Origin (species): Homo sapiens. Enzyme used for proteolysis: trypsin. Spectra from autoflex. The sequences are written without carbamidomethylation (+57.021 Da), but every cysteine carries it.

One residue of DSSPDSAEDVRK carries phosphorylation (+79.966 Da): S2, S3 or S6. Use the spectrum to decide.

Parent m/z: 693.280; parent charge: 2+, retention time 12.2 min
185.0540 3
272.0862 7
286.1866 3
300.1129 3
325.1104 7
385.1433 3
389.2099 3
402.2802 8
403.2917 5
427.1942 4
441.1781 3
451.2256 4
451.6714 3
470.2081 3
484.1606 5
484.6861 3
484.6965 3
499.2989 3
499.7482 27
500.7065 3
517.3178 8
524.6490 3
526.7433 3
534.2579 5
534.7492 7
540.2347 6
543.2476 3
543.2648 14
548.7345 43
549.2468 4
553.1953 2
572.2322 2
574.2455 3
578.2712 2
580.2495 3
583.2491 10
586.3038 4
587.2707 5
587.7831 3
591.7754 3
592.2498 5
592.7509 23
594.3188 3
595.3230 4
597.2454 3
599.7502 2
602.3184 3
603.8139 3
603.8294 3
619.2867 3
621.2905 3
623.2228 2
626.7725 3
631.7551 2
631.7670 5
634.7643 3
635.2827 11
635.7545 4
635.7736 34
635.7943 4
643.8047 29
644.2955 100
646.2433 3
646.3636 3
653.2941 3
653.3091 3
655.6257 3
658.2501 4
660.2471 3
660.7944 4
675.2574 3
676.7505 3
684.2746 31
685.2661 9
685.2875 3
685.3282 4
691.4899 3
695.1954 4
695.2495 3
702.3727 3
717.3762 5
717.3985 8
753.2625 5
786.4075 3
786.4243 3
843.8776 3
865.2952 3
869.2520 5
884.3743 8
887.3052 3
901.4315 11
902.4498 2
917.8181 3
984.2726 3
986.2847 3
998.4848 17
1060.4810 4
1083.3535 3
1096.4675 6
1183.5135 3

Assigned site S6: DSSPDS(ph)AEDVRK. The ion evidence from y9 2+ at 548.7345, y7 at 884.3743 and y9 at 1096.4675 matches a modified S6 and not a modification on S3. The ion evidence from y9 2+ at 548.7345, y7 at 884.3743 and y9 at 1096.4675 matches a modified S6 and not a modification on S2.

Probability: 99%
Marked peaks: 402.28 [y3 +VRK] | 517.32 [y4 +D] | 646.36 [y5 +E] | 717.40 [y6 +A] | 884.37 [y7 +S(ph)] | 1096.47 [y9 +PD] | 548.73 [y9 2+] | 1183.51 [y10 +S] | 592.25 [y10 2+] | 635.77 [y11 2+ +S] | 869.25 [b8] | 984.27 [b9 +D] | 1083.35 [b10 +V] | 286.19 [y2-NH3] | 499.30 [y4-H2O] | 786.41 [y7-H3PO4] | 901.43 [y8-H3PO4] | 451.23 [y8-H3PO4 2+] | 998.48 [y9-H3PO4] | 499.75 [y9-H3PO4 2+] | 540.23 [y9-NH3 2+] | 543.26 [y10-H3PO4 2+] | 583.25 [y10-H2O 2+] | 626.77 [y11-H2O 2+] | 185.05 [b2-H2O] | 272.09 [b3-H2O] | 484.16 [b5-H2O] | 644.30 [parent-H3PO4 2+] | 684.27 [parent-H2O 2+] | 695.20 [internal-PDS(ph)AED]